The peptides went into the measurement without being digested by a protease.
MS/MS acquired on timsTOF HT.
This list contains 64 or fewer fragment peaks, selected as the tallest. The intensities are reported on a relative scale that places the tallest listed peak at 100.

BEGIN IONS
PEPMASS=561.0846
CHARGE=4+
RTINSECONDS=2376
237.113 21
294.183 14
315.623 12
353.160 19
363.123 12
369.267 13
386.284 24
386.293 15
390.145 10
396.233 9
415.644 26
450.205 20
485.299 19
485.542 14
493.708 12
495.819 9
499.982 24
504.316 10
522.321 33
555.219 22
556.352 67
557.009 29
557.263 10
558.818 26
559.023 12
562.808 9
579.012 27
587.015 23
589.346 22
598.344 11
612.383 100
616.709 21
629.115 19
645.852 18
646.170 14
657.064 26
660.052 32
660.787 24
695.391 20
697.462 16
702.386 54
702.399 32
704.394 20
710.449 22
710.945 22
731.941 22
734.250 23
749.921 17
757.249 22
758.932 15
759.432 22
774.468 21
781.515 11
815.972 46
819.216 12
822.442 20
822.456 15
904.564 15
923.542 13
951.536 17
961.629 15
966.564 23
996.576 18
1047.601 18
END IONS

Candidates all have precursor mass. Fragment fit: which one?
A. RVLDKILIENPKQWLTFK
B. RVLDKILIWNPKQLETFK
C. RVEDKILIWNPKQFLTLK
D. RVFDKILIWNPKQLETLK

(A)
Ion matches (b and y): 10 for A, 6 for B, 0 for C and 0 for D.

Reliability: secure
Annotation:
y2: 294.18
b3: 369.27
b10-NH3++: 589.35
b5: 612.38
y10++: 645.85
y11++: 702.39
b12++: 710.45
b12++ 13C: 710.95
y12-H2O++: 749.92
y12++: 758.93
y12++ 13C: 759.43
b13++: 774.47
y6: 822.46
y8: 1047.60